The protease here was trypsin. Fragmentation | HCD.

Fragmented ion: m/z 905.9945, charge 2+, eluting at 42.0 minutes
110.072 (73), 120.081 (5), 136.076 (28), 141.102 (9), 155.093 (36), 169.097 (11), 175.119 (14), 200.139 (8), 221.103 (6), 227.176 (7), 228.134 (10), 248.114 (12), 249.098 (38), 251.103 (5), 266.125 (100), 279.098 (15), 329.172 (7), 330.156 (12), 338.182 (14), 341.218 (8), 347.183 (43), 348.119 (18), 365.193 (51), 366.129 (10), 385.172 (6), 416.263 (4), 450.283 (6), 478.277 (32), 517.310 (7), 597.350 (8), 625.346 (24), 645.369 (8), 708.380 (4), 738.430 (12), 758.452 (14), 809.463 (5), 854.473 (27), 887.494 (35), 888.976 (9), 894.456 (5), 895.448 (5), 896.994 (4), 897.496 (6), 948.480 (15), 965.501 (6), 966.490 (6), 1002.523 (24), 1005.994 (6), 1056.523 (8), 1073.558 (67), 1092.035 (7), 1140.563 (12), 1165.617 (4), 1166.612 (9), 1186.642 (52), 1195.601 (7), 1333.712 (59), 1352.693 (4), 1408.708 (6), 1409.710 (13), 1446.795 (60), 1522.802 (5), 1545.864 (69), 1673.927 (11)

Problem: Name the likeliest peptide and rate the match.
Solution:
  HQVLFIADEIQTGLAR	0.99

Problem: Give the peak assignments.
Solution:
| m/z | ion |
|---|---|
| 110.072 | imm(H) |
| 120.081 | imm(F) |
| 175.119 | y1 |
| 200.139 | QV-CO internal |
| 228.134 | QV internal |
| 248.114 | b2-H2O |
| 249.098 | b2-NH3 |
| 266.125 | b2 |
| 341.218 | QVL internal |
| 347.183 | b3-H2O |
| 365.193 | b3 |
| 416.263 | y4 |
| 450.283 | a4 |
| 478.277 | b4 |
| 517.310 | y5 |
| 597.350 | a5 |
| 625.346 | b5 |
| 645.369 | y6 |
| 738.430 | b6 |
| 758.452 | y7 |
| 809.463 | b7 |
| 887.494 | y8 |
| 896.994 | precursor-H2O++ |
| 897.496 | precursor-H2O++ iso1 |
| 1002.523 | y9 |
| 1056.523 | y10-NH3 |
| 1073.558 | y10 |
| 1166.612 | b10 |
| 1186.642 | y11 |
| 1333.712 | y12 |
| 1446.795 | y13 |
| 1545.864 | y14 |
| 1673.927 | y15 |

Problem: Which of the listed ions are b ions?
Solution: b2, b3, b4, b5, b6, b7 and b10.

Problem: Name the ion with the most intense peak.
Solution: m/z 266.125 corresponds to b2, i.e. the first 2 residues (HQ), charge 1+.

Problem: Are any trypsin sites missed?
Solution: No missed sites.

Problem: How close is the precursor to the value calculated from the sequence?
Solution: Calc. m/z 905.9941, error +0.4 ppm.